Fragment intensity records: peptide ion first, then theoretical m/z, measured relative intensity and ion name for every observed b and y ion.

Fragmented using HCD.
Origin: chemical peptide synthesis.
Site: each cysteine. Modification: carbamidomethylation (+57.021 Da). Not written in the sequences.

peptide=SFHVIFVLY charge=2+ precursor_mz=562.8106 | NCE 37
{182.081, 99} [y1] {295.165, 30} [y2] {372.167, 100} [b3] {471.235, 92} [b4] {584.319, 76} [b5] {731.388, 64} [b6] {830.456, 24} [b7]

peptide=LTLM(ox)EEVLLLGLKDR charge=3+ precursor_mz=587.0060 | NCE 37
{175.119, 30} [y1] {215.139, 24} [b2] {290.146, 9} [y2] {294.677, 11} [y5++] {328.223, 2} [b3] {351.219, 12} [y6++] {407.761, 7} [y7++] {418.241, 15} [y3]
{464.303, 7} [y8++] {475.258, 2} [b4] {513.837, 5} [y9++] {531.325, 11} [y4] {578.358, 5} [y10++] {588.346, 100} [y5] {642.880, 11} [y11++] {701.430, 75} [y6]
{716.397, 10} [y12++] {733.344, 5} [b6] {772.939, 3} [y13++] {814.515, 53} [y7] {823.463, 2} [y14++] {832.412, 5} [b7] {927.599, 47} [y8] {945.496, 3} [b8]
{1026.667, 20} [y9] {1155.710, 13} [y10] {1284.752, 14} [y11]

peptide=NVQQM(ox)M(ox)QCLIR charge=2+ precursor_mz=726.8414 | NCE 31
{175.119, 95} [y1] {214.119, 65} [b2] {288.203, 51} [y2] {342.177, 39} [b3] {401.287, 47} [y3] {470.236, 7} [b4] {492.227, 16} [y7++] {556.256, 13} [y8++]
{561.318, 69} [y4] {620.286, 27} [y9++] {669.820, 5} [y10++] {689.376, 61} [y5] {764.307, 4} [b6] {836.412, 64} [y6] {983.447, 82} [y7] {1111.506, 100} [y8]
{1239.564, 48} [y9]

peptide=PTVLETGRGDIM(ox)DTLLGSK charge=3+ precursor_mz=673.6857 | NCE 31
{147.113, 18} [y1] {199.108, 100} [b2] {234.145, 18} [y2] {291.166, 50} [y3] {298.176, 49} [b3] {404.250, 27} [y4] {411.260, 15} [b4] {427.740, 1} [b8++]
{497.268, 2} [y9++] {513.764, 7} [b10++] {517.334, 8} [y5] {540.303, 7} [b5] {570.306, 2} [b11++] {618.382, 20} [y6] {641.350, 3} [b6] {643.824, 5} [b12++]
{689.853, 13} [y13++] {701.338, 6} [b13++] {733.409, 7} [y7] {740.377, 39} [y14++] {751.861, 7} [b14++] {804.898, 65} [y15++] {808.403, 2} [b15++] {861.441, 90} [y16++]
{893.456, 2} [b17++] {910.975, 89} [y17++] {961.499, 67} [y18++] {993.529, 4} [y9] {1026.521, 3} [b10] {1139.605, 3} [b11] {1165.577, 2} [y11]

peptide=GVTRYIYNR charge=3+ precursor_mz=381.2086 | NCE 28
{157.097, 5} [b2] {175.119, 5} [y1] {207.627, 1} [b4++] {226.616, 1} [y3++] {283.158, 1} [y4++] {289.158, 5} [b5++] {289.162, 5} [y2] {345.700, 1} [b6++]
{364.690, 1} [y5++] {414.246, 3} [b4] {442.741, 4} [y6++] {452.225, 19} [y3] {484.253, 2} [b8++] {493.264, 100} [y7++] {542.799, 1} [y8++] {565.309, 2} [y4]
{577.309, 3} [b5] {690.393, 1} [b6] {728.373, 3} [y5]

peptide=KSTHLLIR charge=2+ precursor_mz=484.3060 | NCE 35
{175.119, 100} [y1] {216.134, 10} [b2] {288.203, 14} [y2] {401.287, 5} [y3] {567.325, 19} [b5] {680.409, 27} [b6] {793.493, 13} [b7]

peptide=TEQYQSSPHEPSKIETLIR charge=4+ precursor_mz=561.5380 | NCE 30
{175.119, 12} [y1] {231.098, 78} [b2] {288.203, 5} [y2] {359.156, 19} [b3] {372.734, 7} [y6++] {401.287, 5} [y3] {436.782, 7} [y7++] {441.586, 6} [y11+++]
{473.937, 21} [y12+++] {480.298, 3} [y8++] {502.335, 28} [y4] {502.947, 6} [y13+++] {522.219, 3} [b4] {528.824, 51} [y9++] {531.958, 26} [y14+++] {574.644, 19} [y15+++]
{593.346, 13} [y10++] {628.999, 42} [y16+++] {631.377, 39} [y5] {661.875, 15} [y11++] {671.685, 15} [y17+++] {710.401, 58} [y12++] {744.461, 19} [y6] {753.917, 24} [y13++]
{797.433, 100} [y14++] {861.463, 24} [y15++] {942.994, 10} [y16++] {1056.641, 30} [y9] {1185.684, 5} [y10]

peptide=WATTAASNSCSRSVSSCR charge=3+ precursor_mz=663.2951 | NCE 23
{258.124, 27} [b2] {359.171, 10} [b3] {460.219, 2} [b4] {469.727, 1} [y8++] {509.214, 3} [y4] {531.256, 4} [b5] {549.743, 1} [y9++] {593.259, 2} [y10++]
{602.293, 2} [b6] {650.280, 7} [y11++] {690.802, 1} [b13++] {693.796, 26} [y12++] {695.314, 1} [y6] {729.315, 49} [y13++] {740.336, 1} [b14++] {764.833, 32} [y14++]
{815.357, 38} [y15++] {865.881, 100} [y16++] {901.399, 21} [y17++]

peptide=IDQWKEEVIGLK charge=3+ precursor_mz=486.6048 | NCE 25
{147.113, 3} [y1] {215.655, 1} [y4++] {229.118, 10} [b2] {260.197, 1} [y2] {265.189, 1} [y5++] {317.218, 6} [y3] {336.179, 1} [b5++] {357.177, 3} [b3]
{394.232, 1} [y7++] {400.701, 1} [b6++] {430.302, 7} [y4] {458.279, 3} [y8++] {465.222, 2} [b7++] {514.756, 1} [b8++] {529.371, 3} [y5] {543.256, 1} [b4]
{551.319, 13} [y9++] {599.809, 1} [b10++] {615.348, 19} [y10++] {656.351, 1} [b11++] {658.413, 3} [y6] {671.351, 1} [b5] {672.862, 100} [y11++] {787.456, 6} [y7]
{800.394, 1} [b6] {915.551, 2} [y8] {929.436, 2} [b7] {1028.505, 1} [b8] {1101.630, 1} [y9] {1141.589, 1} [b9] {1198.610, 1} [b10]

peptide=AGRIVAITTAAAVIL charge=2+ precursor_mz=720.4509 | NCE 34
{132.102, 33} [y1] {245.186, 52} [y2] {341.224, 18} [b7++] {391.748, 13} [b8++] {442.272, 27} [b9++] {477.790, 95} [b10++] {513.309, 83} [b11++] {548.827, 9} [b12++]
{568.357, 19} [b6] {681.441, 44} [b7] {782.488, 15} [b8] {1025.610, 26} [b11] {1096.647, 100} [b12] {1195.716, 77} [b13]

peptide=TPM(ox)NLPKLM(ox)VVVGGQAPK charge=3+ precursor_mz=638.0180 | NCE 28
{147.113, 11} [y1] {199.108, 15} [b2] {244.166, 48} [y2] {315.203, 7} [y3] {456.255, 5} [b8++] {460.186, 8} [b4] {500.283, 8} [y5] {501.276, 5} [y10++]
{529.772, 15} [b9++] {557.304, 57} [y6] {557.818, 6} [y11++] {573.270, 36} [b5] {579.307, 17} [b10++] {621.866, 5} [y12++] {628.841, 29} [b11++] {656.373, 85} [y7]
{670.392, 100} [y13++] {678.375, 8} [b12++] {706.886, 4} [b13++] {726.934, 19} [y14++] {755.441, 45} [y8] {783.955, 37} [y15++] {798.418, 5} [b7] {799.426, 9} [b15++]
{834.944, 9} [b16++] {854.509, 22} [y9] {857.473, 38} [y16++] {906.000, 3} [y17++] {1001.545, 5} [y10] {1058.537, 3} [b9] {1114.629, 5} [y11] {1157.606, 4} [b10]
{1256.674, 4} [b11]

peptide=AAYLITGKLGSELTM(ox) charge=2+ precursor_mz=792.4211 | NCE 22
{143.081, 1} [b2] {166.053, 51} [y1] {267.101, 89} [y2] {306.145, 60} [b3] {380.185, 28} [y3] {419.229, 93} [b4] {509.228, 7} [y4] {526.768, 1} [y10++]
{532.313, 55} [b5] {583.310, 5} [y11++] {596.260, 16} [y5] {602.832, 6} [b12++] {633.361, 33} [b6] {639.852, 6} [y12++] {653.281, 19} [y6] {659.374, 6} [b13++]
{690.382, 7} [b7] {709.898, 22} [b14++] {721.384, 13} [y13++] {766.365, 22} [y7] {818.477, 11} [b8] {894.460, 11} [y8] {931.561, 21} [b9] {951.482, 62} [y9]
{988.583, 15} [b10] {1052.529, 100} [y10] {1075.615, 7} [b11] {1165.613, 43} [y11] {1204.657, 17} [b12] {1278.697, 8} [y12] {1317.741, 28} [b13] {1418.789, 16} [b14]

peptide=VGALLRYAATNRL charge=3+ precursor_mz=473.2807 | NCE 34
{132.102, 1} [y1] {157.097, 13} [b2] {228.134, 4} [b3] {252.150, 1} [y4++] {287.669, 1} [y5++] {288.203, 1} [y2] {305.705, 1} [b6++] {341.218, 1} [b4]
{402.246, 1} [y3] {482.770, 6} [y8++] {503.294, 3} [y4] {539.312, 17} [y9++] {565.819, 1} [b11++] {574.331, 5} [y5] {595.854, 13} [y10++] {610.404, 1} [b6]
{631.372, 24} [y11++] {645.368, 4} [y6] {659.883, 100} [y12++] {773.467, 1} [b7] {808.431, 5} [y7] {844.504, 1} [b8]

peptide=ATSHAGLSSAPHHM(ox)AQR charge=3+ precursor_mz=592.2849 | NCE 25
{173.092, 6} [b2] {329.658, 8} [y5++] {397.183, 17} [b4] {446.714, 42} [y7++] {468.220, 28} [b5] {521.250, 5} [y4] {525.242, 6} [b6] {525.749, 10} [y9++]
{559.273, 9} [b12++] {569.265, 27} [y10++] {625.807, 17} [y11++] {638.326, 9} [b7] {654.317, 100} [y12++] {658.309, 27} [y5] {689.836, 87} [y13++] {758.365, 17} [y14++]
{795.368, 8} [y6] {800.868, 7} [b16++] {801.881, 33} [y15++] {883.427, 10} [b10]